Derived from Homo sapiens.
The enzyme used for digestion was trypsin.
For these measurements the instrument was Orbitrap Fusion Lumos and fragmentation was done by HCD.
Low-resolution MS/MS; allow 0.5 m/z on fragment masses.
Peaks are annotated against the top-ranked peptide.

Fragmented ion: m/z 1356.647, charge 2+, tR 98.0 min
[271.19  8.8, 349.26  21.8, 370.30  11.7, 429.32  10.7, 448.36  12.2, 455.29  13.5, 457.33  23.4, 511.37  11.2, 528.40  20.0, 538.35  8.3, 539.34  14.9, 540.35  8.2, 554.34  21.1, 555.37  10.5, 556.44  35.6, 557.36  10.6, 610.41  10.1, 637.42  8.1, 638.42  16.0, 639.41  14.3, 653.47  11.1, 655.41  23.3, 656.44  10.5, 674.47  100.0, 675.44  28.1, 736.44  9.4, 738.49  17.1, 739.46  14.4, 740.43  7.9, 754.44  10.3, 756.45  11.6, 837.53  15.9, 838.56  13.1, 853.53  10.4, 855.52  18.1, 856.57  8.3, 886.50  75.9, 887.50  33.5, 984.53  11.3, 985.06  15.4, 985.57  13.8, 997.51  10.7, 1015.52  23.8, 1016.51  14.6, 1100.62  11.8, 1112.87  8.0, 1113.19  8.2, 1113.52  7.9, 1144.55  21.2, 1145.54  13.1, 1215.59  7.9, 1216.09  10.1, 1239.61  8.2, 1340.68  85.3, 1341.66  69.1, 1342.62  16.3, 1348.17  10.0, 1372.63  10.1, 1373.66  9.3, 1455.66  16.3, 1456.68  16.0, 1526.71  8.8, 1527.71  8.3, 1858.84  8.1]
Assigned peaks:
y3 349.26
y4 448.36
y6 674.47
y8 886.50
y9 1015.52
y10 1144.55
y12 1340.68
y13 1455.66
y14 1526.71
b4 457.33
b5 556.44
b6 655.41
b7 756.45
b8 855.52
b9 984.53
b12 1372.63
y9-H2O 997.51
b5-H2O 538.35
b5-NH3 539.34
b6-H2O 637.42
b6-NH3 638.42
b7-H2O 738.49
b8-H2O 837.53
b11-H2O 1239.61
a4 429.32
a5 528.40
b5 M+1 557.36
y6 M+1 675.44
b8 M+1 856.57
y8 M+1 887.50
y9 M+1 1016.51
y10 M+1 1145.54
y12 M+1 1341.66
b12 M+1 1373.66
y13 M+1 1456.68
y14 M+1 1527.71
First choice: VWGNVVTVEW[Oxidation]ADPVEEPDPEVMAK 75%
Neutral mass: 2711.279 Da